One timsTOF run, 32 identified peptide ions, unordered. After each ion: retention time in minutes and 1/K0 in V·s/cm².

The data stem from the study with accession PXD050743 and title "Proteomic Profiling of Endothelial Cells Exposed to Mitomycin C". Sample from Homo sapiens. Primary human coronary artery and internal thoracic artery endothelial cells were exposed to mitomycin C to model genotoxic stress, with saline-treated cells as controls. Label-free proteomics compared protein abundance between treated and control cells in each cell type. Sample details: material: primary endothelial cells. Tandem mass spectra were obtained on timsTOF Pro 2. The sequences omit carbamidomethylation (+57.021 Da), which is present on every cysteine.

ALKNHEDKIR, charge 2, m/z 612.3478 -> 1/K0 0.924, RT 5.5 min
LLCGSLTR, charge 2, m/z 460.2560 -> 1/K0 0.792, RT 22.0 min
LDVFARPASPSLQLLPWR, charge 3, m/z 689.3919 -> 1/K0 0.881, RT 57.2 min
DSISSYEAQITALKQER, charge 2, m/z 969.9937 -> 1/K0 1.133, RT 35.5 min
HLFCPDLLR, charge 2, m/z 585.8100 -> 1/K0 0.898, RT 34.1 min
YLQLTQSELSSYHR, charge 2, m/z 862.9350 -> 1/K0 1.104, RT 27.1 min
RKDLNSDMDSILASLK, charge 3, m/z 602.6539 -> 1/K0 0.844, RT 44.9 min
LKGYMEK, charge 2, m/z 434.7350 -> 1/K0 0.802, RT 7.7 min
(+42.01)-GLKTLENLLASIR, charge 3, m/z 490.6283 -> 1/K0 0.812, RT 60.3 min
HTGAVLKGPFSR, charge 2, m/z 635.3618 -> 1/K0 0.979, RT 15.8 min
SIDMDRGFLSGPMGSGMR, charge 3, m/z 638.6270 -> 1/K0 0.811, RT 40.4 min
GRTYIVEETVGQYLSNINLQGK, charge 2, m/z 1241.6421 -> 1/K0 1.349, RT 53.6 min
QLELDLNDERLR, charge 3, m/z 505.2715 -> 1/K0 0.796, RT 32.0 min
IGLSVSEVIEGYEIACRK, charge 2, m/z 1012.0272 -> 1/K0 1.253, RT 52.1 min
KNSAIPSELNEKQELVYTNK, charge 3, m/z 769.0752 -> 1/K0 0.954, RT 22.4 min
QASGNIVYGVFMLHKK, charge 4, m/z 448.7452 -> 1/K0 0.736, RT 36.9 min
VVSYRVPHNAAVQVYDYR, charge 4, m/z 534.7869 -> 1/K0 0.865, RT 24.9 min
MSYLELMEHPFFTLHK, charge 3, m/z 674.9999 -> 1/K0 0.896, RT 57.0 min
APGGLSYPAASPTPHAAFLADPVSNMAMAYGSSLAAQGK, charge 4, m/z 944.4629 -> 1/K0 1.102, RT 56.4 min
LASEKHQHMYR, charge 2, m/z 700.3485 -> 1/K0 0.987, RT 5.7 min
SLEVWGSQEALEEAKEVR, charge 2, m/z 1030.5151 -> 1/K0 1.274, RT 38.5 min
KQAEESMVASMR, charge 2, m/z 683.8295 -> 1/K0 0.953, RT 12.8 min
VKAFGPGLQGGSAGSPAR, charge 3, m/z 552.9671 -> 1/K0 0.846, RT 16.5 min
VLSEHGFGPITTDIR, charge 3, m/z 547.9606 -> 1/K0 0.802, RT 33.7 min
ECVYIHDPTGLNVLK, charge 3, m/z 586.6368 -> 1/K0 0.854, RT 36.9 min
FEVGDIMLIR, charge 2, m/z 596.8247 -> 1/K0 0.892, RT 54.2 min
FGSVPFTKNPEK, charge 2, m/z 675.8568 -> 1/K0 0.963, RT 19.8 min
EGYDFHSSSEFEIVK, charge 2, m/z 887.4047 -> 1/K0 1.088, RT 33.2 min
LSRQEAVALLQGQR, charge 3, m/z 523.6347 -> 1/K0 0.853, RT 26.5 min
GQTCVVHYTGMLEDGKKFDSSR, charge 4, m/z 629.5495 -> 1/K0 0.888, RT 23.8 min
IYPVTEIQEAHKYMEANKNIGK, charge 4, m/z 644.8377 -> 1/K0 0.891, RT 32.6 min
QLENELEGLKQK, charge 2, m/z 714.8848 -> 1/K0 1.007, RT 20.3 min